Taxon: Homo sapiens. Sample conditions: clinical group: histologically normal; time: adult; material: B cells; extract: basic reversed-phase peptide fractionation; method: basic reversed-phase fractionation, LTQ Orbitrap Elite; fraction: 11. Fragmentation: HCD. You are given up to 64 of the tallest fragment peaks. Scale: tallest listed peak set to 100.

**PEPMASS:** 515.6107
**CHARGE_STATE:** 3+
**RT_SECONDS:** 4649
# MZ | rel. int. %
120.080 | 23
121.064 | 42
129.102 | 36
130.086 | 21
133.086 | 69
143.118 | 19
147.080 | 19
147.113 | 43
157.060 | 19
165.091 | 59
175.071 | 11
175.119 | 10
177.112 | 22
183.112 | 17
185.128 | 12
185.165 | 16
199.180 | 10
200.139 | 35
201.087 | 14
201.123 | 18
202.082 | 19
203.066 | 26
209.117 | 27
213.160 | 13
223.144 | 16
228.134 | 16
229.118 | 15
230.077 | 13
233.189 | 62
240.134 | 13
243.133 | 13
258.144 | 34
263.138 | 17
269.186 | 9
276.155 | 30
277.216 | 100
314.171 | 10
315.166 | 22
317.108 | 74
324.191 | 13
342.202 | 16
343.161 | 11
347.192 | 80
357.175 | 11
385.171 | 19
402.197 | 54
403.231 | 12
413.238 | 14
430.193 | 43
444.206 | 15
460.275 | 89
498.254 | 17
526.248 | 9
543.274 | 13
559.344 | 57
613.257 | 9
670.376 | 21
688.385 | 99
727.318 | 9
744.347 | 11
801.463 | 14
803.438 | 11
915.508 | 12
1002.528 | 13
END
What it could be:
- SDNIISGGLEVLAEK	very high
PTMs: none | Formula: C66H113N17O25 | Calculated mass: 1543.8094 Da | Intensity explained: 64% | Cleavages seen: 12 of 14 | Protein match: Acidic leucine-rich nuclear phosphoprotein 32 family member E (ANP32E, Q9BTT0) | Taxon: Homo sapiens | Neutral mass: 1543.810 Da | Order not fixed by the main ion series: S1-D2
Fragment assignments: 129.102 y1-H2O, 130.086 y1-NH3, 147.113 y1, 175.071 a2, 183.112 int(IS-H2O), 185.128 int(LA), 185.165 int(VL-CO), 200.139 int(NI-CO), 201.087 int(AE), 201.123 int(IS), 202.082 int(SGG), 203.066 b2, 213.160 int(VL), 228.134 int(NI), 229.118 int(EV), 230.077 int(DN), 243.133 int(LE), 258.144 y2-H2O, 276.155 y2, 314.171 int(LAE), 315.166 int(ISGG), 317.108 b3, 324.191 int(LEV-H2O), 342.202 int(LEV), 343.161 int(DNI), 347.192 y3, 357.175 int(GGLE), 402.197 a4, 413.238 int(EVLA), 430.193 b4, 460.275 y4, 526.248 b5-NH3, 543.274 b5, 559.344 y5, 670.376 y6-H2O, 688.385 y6, 727.318 b8-NH3, 744.347 b8, 801.463 y7, 915.508 y9, 1002.528 y10